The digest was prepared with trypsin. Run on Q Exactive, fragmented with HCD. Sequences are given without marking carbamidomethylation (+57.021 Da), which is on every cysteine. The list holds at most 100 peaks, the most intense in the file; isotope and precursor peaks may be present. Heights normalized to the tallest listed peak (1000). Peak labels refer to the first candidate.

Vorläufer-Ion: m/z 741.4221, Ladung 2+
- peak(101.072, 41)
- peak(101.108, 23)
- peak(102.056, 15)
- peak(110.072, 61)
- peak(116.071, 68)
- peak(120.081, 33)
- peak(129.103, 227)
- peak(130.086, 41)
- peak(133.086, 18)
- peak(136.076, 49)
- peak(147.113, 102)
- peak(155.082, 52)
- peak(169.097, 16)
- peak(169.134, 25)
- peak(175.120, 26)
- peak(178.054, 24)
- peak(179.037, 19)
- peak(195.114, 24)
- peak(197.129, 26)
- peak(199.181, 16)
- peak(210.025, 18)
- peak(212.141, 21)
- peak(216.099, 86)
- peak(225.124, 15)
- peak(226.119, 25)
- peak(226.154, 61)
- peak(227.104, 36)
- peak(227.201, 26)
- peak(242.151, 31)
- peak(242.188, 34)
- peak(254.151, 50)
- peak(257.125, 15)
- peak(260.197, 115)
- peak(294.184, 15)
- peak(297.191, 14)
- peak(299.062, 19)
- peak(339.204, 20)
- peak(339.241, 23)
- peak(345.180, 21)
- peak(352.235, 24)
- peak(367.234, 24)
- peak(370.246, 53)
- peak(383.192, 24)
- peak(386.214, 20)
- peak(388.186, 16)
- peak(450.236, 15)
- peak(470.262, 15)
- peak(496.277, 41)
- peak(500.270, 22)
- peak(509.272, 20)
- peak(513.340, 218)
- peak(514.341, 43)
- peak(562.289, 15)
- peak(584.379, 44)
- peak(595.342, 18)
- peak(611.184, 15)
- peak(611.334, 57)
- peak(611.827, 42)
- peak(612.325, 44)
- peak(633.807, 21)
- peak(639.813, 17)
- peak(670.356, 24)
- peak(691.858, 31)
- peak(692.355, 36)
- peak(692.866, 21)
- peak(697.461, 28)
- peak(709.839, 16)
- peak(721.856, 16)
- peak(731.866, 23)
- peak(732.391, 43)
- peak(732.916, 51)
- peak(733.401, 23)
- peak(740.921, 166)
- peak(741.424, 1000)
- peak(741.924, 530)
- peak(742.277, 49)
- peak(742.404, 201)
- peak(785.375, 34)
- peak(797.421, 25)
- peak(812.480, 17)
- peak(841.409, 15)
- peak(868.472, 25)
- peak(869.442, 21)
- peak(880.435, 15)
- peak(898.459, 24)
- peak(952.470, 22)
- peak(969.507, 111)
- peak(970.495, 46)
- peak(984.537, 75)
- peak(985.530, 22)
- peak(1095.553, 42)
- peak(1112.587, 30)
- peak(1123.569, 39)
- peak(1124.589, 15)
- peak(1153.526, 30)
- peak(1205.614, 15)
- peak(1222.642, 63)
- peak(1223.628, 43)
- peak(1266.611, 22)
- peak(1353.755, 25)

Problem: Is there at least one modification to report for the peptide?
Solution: Nope.

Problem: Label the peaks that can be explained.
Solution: 147.11 [y1], 260.20 [y2], 513.34 [y5], 584.38 [y6], 697.46 [y7], 812.48 [y8], 984.54 [y10], 1112.59 [y11], 1353.76 [y13], 242.19 [b2], 370.25 [b3], 670.36 [b6], 785.38 [b7], 898.46 [b8], 969.51 [b9], 1123.57 [b11], 562.29 [b11++], 1222.64 [b12], 611.83 [b12++], 129.10 [y1-H2O], 130.09 [y1-NH3], 1095.55 [y11-NH3], 1223.63 [y12-NH3], 612.33 [y12-NH3++], 352.24 [b3-H2O], 880.44 [b8-H2O], 952.47 [b9-NH3], 1205.61 [b12-NH3], 101.11 [a1], 732.92 [precursor-NH3++], 741.42 [precursor++], 155.08 [internal-PG], 169.10 [internal-AP], 226.12 [internal-APG], 242.15 [internal-LQ], 254.15 [internal-PGV], 257.13 [internal-QQ], 339.20 [internal-LAPG], 367.23 [internal-PGVL], 101.07 [immonium Q], 514.34 [y5 isotope], 741.92 [precursor++ isotope]

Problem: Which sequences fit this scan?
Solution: KLQQGDDLAPGVLK (99%)

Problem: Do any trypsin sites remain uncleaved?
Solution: Missed sites: 1, after K1.

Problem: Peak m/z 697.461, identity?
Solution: mz=697.461; ion=y7; description=the last 7 residues (LAPGVLK), charge 1+

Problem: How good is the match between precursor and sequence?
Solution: The computed m/z is 741.4197; the error is therefore +3.2 ppm.

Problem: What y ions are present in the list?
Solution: y1, y2, y5, y6, y7, y8, y10, y11 and y13.